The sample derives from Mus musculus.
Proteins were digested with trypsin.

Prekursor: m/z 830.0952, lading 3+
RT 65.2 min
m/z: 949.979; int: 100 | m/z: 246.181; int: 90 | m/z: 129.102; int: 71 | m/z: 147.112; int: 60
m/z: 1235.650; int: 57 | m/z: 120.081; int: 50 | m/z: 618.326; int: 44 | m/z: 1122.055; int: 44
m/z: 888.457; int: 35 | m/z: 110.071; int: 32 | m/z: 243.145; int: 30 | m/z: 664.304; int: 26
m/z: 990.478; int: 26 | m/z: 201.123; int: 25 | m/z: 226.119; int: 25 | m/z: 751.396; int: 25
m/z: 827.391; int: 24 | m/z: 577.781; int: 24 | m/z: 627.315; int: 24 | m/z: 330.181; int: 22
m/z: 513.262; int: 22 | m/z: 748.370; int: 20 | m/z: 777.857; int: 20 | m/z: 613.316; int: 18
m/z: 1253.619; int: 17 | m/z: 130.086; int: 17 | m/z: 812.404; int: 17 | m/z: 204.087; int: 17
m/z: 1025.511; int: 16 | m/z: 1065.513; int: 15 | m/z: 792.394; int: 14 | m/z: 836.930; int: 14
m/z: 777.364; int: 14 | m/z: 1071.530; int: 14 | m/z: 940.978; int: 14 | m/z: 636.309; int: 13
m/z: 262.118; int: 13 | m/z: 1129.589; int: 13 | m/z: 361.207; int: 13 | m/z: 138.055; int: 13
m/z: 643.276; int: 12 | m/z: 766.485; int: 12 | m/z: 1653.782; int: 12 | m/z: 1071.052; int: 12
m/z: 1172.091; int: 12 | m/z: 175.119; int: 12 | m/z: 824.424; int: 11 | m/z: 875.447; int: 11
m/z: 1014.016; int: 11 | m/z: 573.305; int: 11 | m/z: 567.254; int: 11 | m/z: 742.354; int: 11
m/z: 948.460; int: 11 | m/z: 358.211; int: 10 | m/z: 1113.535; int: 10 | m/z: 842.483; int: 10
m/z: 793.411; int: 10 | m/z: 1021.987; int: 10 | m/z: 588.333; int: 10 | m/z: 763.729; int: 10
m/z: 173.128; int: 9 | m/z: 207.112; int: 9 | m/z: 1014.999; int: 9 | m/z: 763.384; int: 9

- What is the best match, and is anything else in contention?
  ISFNKPESHGGVPIHHYQVDVK, probability 99%

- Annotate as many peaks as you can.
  [(949.979, "y17++"), (246.181, "y2"), (129.102, "y1-H2O"), (147.112, "y1"), (1235.650, "y10"), (120.081, "imm F"), (618.326, "y10++"), (1122.055, "b20++"), (888.457, "y7"), (110.071, "imm H"), (243.145, "internal-NK"), (201.123, "b2"), (751.396, "y6"), (577.781, "b11++"), (627.315, "b12++"), (330.181, "b3-H2O"), (513.262, "y8++"), (1253.619, "b12"), (130.086, "y1-NH3"), (1025.511, "y8"), (792.394, "b15-NH3++"), (836.930, "y15++"), (940.978, "y17-H2O++"), (262.118, "internal-FN"), (361.207, "y3"), (1071.052, "y19++"), (824.424, "precursor-NH3+++"), (1014.016, "y18++"), (573.305, "b5-NH3"), (1113.535, "b20-NH3++"), (793.411, "y14++"), (588.333, "y5"), (173.128, "a2"), (1014.999, "b18++"), (763.384, "y20+++")]